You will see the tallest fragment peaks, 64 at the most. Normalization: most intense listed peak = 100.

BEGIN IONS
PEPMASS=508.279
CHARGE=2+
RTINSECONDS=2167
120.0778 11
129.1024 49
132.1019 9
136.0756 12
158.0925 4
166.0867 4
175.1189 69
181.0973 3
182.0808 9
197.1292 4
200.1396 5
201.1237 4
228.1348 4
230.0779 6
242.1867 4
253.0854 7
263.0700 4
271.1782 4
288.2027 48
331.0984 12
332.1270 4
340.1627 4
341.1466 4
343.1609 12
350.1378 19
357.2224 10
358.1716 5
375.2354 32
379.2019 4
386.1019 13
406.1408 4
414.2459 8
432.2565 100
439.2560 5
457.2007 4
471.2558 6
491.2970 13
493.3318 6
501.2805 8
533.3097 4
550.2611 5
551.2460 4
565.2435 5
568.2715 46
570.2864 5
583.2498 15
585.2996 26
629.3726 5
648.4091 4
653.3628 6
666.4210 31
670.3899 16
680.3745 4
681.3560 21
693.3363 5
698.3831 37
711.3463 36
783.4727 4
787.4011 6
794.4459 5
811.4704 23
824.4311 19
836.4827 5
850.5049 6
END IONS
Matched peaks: 253.0854 = y2; 332.1270 = y3-H2O; 350.1378 = y3; 648.4091 = b6-H2O; 666.4210 = b6; 850.5049 = b8
Ranked matches:
1) KPVIEVPSM(+15.99) - 0.90
Monoisotopic mass: 1014.5420 Da | Intensity explained: 8% | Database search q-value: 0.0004 | Protein's organism: Homo sapiens | Neutral mass: 1014.543 Da

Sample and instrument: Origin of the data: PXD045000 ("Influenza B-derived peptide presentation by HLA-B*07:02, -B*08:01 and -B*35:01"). Organism of origin: Homo sapiens. The sample: strain: C1R.B*35:01; material: B-lymphoblastoid cells; genotype: transfected with HLA-B*35:01; treatment: uninfected; extract: HLA class I peptides immunopurified with W6/32 antibody; fraction: pool 9. The peptides were analyzed without enzymatic digestion. The instrument was Q Exactive.